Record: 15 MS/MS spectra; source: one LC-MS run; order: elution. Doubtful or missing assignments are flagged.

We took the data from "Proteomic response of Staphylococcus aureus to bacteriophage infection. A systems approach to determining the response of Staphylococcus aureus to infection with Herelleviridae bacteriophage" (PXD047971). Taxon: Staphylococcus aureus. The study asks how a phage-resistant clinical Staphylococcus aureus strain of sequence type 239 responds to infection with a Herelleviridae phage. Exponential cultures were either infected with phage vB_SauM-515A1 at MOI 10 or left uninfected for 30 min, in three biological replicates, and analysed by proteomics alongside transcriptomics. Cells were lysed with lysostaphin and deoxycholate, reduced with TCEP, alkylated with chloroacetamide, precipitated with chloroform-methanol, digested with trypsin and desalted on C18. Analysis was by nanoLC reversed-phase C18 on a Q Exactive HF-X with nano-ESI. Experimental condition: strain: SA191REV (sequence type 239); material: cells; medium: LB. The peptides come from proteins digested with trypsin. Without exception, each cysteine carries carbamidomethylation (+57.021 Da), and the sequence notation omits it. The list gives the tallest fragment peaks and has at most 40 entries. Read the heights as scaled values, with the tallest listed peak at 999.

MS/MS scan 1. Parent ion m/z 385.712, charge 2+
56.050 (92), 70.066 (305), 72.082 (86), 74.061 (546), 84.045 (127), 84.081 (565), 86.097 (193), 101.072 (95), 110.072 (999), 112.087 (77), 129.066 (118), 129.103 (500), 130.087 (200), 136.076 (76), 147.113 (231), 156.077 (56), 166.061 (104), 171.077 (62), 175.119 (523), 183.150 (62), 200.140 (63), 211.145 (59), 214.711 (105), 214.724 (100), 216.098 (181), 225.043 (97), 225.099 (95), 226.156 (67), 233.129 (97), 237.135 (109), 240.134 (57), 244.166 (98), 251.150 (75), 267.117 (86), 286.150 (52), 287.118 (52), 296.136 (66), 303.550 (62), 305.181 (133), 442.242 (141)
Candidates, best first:
- TNIHSAK, more likely than not
Peaks accounted for: a1 = 74.06 | imm(K-NH3) = 84.08 | imm(L/I) = 86.10 | imm(H) = 110.07 | y1-H2O = 129.10 | y1-NH3 = 130.09 | y1 = 147.11 | y2-H2O = 200.14 | b2 = 216.10 | int(HSA) = 296.14 | y3 = 305.18 | y4 = 442.24

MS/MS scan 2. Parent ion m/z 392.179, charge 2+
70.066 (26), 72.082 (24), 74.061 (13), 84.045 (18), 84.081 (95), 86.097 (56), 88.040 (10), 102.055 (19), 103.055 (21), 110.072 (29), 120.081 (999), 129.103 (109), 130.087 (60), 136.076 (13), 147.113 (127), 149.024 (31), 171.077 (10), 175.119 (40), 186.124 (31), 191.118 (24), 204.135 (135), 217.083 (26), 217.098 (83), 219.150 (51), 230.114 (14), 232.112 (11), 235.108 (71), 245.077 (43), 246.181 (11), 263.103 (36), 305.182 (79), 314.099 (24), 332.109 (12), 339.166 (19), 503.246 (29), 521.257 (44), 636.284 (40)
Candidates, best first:
- FDESTGK, highly likely
Peaks accounted for: imm(T) = 74.06 | imm(E-H2O) = 84.05 | imm(K-NH3) = 84.08 | imm(D) = 88.04 | imm(E) = 102.06 | imm(F) = 120.08 | y1-H2O = 129.10 | y1-NH3 = 130.09 | y1 = 147.11 | y2-H2O = 186.12 | y2 = 204.14 | int(ES) = 217.08 | a2 = 235.11 | int(DE) = 245.08 | b2 = 263.10 | y3 = 305.18 | int(DES-H2O) = 314.10 | int(DES) = 332.11 | y5-H2O = 503.25 | y5 = 521.26 | y6 = 636.28

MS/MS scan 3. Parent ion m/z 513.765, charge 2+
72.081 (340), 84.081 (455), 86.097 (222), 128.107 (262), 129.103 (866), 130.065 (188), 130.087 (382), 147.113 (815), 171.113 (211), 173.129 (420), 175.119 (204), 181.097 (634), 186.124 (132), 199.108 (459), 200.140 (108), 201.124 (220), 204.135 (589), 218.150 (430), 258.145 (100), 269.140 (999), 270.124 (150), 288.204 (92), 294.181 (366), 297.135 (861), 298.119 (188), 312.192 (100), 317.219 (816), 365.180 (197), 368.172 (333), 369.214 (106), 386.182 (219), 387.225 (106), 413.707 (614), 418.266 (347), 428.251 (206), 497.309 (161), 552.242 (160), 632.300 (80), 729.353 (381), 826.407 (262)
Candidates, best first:
- VTPPNNEQK, more likely than not
Peaks accounted for: imm(V) = 72.08 | imm(K-NH3) = 84.08 | y1-H2O = 129.10 | y1-NH3 = 130.09 | y1 = 147.11 | a2 = 173.13 | b2 = 201.12 | y2-NH3 = 258.15 | y6²⁺ = 365.18 | y7²⁺ = 413.71 | int(PPNNE) = 552.24 | y5 = 632.30 | y6 = 729.35 | y7 = 826.41

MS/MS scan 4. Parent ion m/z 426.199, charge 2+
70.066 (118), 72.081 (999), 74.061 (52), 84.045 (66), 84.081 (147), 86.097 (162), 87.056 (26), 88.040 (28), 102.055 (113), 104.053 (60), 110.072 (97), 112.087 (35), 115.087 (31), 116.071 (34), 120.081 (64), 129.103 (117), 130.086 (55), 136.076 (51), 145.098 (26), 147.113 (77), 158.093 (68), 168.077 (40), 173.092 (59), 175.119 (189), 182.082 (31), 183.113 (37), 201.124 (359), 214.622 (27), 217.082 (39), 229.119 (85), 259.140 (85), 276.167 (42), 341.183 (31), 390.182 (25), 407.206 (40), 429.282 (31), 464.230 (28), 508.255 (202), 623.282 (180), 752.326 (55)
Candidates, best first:
- VEDTMTR, almost certain
Peaks accounted for: imm(V) = 72.08 | imm(T) = 74.06 | imm(E-H2O) = 84.05 | imm(D) = 88.04 | imm(E) = 102.06 | imm(M) = 104.05 | imm(R-NH3) = 112.09 | y1-NH3 = 158.09 | y1 = 175.12 | a2 = 201.12 | int(DT) = 217.08 | b2 = 229.12 | y2-NH3 = 259.14 | y2 = 276.17 | y3-NH3 = 390.18 | y3 = 407.21 | y4 = 508.26 | y5 = 623.28 | y6 = 752.33

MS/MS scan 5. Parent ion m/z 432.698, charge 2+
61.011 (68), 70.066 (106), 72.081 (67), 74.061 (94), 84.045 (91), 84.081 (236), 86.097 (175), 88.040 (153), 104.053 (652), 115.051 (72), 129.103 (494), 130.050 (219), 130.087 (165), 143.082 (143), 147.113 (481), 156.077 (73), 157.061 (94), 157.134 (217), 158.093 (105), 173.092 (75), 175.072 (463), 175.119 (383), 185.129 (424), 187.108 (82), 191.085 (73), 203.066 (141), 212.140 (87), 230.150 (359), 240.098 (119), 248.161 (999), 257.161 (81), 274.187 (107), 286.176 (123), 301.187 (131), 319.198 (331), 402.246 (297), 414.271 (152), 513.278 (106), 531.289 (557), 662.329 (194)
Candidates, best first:
- DSMEQVR, highly likely
Peaks accounted for: imm(V) = 72.08 | imm(E-H2O) = 84.05 | a1 = 88.04 | imm(M) = 104.05 | y1-NH3 = 158.09 | a2 = 175.07 | y1 = 175.12 | b2 = 203.07 | y2-NH3 = 257.16 | y2 = 274.19 | y3 = 402.25 | y4-H2O = 513.28 | y4 = 531.29 | y5 = 662.33

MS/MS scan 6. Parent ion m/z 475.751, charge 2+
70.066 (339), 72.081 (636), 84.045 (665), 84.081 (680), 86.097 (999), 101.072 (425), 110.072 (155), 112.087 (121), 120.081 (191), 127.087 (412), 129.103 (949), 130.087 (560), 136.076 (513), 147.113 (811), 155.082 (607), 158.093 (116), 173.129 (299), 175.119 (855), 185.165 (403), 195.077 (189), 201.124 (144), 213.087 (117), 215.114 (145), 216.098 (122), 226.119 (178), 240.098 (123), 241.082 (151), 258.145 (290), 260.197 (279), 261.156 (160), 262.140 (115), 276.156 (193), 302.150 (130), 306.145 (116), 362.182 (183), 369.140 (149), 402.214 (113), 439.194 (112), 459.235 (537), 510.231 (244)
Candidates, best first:
- QEQAAYIK, about even
Peaks accounted for: imm(E-H2O) = 84.05 | imm(K-NH3) = 84.08 | imm(L/I) = 86.10 | a1 = 101.07 | y1-H2O = 129.10 | y1-NH3 = 130.09 | imm(Y) = 136.08 | y1 = 147.11 | b2-H2O = 240.10 | b2-NH3 = 241.08 | y2 = 260.20 | int(AAY) = 306.15 | b3-NH3 = 369.14 | b4-H2O = 439.19 | b5-H2O = 510.23

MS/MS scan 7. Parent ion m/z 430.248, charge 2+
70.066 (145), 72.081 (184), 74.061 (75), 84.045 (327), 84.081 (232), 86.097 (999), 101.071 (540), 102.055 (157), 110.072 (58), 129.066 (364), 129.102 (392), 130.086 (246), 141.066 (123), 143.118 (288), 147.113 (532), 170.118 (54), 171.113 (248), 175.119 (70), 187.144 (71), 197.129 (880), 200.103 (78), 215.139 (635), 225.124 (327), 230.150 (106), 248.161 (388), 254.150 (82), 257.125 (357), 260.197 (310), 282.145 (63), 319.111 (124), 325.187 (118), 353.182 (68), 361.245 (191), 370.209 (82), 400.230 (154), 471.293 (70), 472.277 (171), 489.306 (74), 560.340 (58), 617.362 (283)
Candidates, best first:
- ELGAQLTK, almost certain
Peaks accounted for: imm(T) = 74.06 | imm(E-H2O) = 84.05 | imm(K-NH3) = 84.08 | imm(L/I) = 86.10 | imm(Q) = 101.07 | a1 = 102.06 | int(GA) = 129.07 | y1-H2O = 129.10 | y1-NH3 = 130.09 | int(LG-CO) = 143.12 | y1 = 147.11 | int(LG) = 171.11 | int(AQ) = 200.10 | a2 = 215.14 | b2-H2O = 225.12 | y2-H2O = 230.15 | y2 = 248.16 | int(GAQ) = 257.13 | b3-H2O = 282.15 | b4-H2O = 353.18 | y3 = 361.25 | int(LGAQ) = 370.21 | y4-H2O = 471.29 | y4-NH3 = 472.28 | y4 = 489.31 | y5 = 560.34 | y6 = 617.36

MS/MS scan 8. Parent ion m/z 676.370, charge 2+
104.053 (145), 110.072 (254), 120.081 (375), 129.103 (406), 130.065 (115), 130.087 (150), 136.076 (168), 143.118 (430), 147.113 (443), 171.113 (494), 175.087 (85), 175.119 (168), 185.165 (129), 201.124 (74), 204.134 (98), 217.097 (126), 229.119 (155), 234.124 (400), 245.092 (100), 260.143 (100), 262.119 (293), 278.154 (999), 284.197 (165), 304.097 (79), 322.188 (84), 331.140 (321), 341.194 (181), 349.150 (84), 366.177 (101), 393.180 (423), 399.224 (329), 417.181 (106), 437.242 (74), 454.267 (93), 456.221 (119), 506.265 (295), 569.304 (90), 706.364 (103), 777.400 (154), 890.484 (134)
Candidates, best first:
- NPHLLITGGTGSGK, more likely than not
Peaks accounted for: imm(H) = 110.07 | y1-H2O = 129.10 | y1-NH3 = 130.09 | y1 = 147.11 | y2 = 204.13 | y10-NH3²⁺ = 437.24 | y6 = 506.27 | y9 = 777.40 | y10 = 890.48

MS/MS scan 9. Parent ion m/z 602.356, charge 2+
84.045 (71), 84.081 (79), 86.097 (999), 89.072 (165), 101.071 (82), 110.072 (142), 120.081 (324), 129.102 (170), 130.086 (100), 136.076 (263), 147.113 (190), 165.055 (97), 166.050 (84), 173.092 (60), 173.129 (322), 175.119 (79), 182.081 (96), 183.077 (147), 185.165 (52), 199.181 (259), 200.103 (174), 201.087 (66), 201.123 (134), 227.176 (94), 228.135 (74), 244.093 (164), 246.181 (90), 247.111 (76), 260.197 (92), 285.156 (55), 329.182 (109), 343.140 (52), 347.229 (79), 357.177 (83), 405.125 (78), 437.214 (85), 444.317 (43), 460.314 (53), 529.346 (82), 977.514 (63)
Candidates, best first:
- AQYGINIIAIK, more likely than not
Peaks accounted for: imm(Q-NH3) = 84.05 | imm(K-NH3) = 84.08 | imm(L/I) = 86.10 | imm(Q) = 101.07 | y1-H2O = 129.10 | y1-NH3 = 130.09 | imm(Y) = 136.08 | y1 = 147.11 | b2-NH3 = 183.08 | b2 = 200.10 | y2 = 260.20 | int(GIN) = 285.16 | y4 = 444.32

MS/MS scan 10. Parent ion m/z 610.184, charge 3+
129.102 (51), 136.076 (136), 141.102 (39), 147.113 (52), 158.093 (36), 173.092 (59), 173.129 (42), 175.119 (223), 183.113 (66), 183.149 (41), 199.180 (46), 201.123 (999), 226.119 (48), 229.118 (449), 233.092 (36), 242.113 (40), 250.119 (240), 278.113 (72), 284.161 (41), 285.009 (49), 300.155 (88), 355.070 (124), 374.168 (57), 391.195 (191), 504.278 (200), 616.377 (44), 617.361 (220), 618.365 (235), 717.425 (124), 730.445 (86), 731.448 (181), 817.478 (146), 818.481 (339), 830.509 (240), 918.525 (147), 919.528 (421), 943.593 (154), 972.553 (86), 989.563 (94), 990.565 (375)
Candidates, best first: unknown
Some peaks fit a peptide that may have been co-isolated: DLATSLIISER, charge 2, m/z 609.34; its peaks: y1 = 175.12 | b2 = 229.12 | b3 = 300.16 | y3 = 391.20 | y4 = 504.28 | y5 = 617.36 | y6 = 730.45 | y7 = 817.48 | y8 = 918.53 | y9 = 989.56

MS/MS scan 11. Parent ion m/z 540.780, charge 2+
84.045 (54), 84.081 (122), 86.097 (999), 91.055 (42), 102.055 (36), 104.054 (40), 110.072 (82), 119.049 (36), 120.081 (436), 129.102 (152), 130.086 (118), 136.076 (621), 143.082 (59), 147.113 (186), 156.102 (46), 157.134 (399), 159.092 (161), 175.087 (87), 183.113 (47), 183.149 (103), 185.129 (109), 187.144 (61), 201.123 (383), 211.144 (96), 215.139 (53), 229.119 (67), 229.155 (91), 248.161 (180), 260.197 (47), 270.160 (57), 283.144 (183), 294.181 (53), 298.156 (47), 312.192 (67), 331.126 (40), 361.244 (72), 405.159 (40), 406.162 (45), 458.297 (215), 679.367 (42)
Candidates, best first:
- ALSMWMTLK, less likely
Peaks accounted for: imm(K-NH3) = 84.08 | imm(L/I) = 86.10 | imm(M) = 104.05 | y1-H2O = 129.10 | y1-NH3 = 130.09 | y1 = 147.11 | a2 = 157.13 | imm(W) = 159.09 | b2 = 185.13 | y2 = 260.20 | y3 = 361.24 | int(SMW) = 405.16

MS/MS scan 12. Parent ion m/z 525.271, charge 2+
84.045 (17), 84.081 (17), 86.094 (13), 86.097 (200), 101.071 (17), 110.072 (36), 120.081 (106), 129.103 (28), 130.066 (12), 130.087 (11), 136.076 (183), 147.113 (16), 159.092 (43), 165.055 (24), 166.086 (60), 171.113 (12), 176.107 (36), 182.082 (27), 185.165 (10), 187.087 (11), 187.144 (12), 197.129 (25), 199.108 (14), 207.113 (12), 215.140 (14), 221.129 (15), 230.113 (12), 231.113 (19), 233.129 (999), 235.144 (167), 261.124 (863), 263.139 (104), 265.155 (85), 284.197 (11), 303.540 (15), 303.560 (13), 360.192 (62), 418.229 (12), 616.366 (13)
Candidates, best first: no confident match

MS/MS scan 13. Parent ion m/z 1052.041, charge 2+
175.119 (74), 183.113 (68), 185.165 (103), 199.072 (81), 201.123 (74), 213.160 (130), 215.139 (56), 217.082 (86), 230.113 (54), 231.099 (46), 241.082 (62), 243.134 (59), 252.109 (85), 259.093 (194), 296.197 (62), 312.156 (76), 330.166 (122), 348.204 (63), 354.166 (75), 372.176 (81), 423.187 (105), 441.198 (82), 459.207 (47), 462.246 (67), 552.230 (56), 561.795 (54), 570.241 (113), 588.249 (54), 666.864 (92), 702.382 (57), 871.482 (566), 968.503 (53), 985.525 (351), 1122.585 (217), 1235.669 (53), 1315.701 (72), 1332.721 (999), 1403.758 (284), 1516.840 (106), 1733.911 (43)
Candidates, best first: not identified

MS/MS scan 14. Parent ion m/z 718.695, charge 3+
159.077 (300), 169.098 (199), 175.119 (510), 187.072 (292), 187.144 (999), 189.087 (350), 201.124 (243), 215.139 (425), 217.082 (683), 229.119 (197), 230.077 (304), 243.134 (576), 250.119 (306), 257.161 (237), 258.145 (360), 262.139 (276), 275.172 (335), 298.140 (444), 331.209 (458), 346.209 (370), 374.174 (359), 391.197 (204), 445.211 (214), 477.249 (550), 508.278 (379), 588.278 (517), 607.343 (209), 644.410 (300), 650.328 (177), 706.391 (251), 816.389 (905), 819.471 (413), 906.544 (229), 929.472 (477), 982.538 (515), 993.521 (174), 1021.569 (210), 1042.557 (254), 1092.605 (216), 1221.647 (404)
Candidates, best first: unknown
Some peaks fit a peptide that may have been co-isolated: TIEADYVLVTVGR, charge 2, m/z 718.39; its peaks: y1 = 175.12 | b2 = 215.14 | y3 = 331.21 | y6 = 644.41 | y8 = 906.54 | y9 = 1021.57 | y10 = 1092.61 | y11 = 1221.65

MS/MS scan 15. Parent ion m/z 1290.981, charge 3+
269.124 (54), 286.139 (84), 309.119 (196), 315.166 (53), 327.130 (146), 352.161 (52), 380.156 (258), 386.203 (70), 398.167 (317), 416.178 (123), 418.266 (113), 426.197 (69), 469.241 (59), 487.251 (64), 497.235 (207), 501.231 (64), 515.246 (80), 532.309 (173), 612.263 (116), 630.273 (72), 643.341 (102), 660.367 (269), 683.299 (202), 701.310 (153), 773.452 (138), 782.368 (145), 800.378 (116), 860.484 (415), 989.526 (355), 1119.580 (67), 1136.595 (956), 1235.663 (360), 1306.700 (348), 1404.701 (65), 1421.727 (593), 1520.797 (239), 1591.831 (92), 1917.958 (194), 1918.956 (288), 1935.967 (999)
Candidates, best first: no reliable match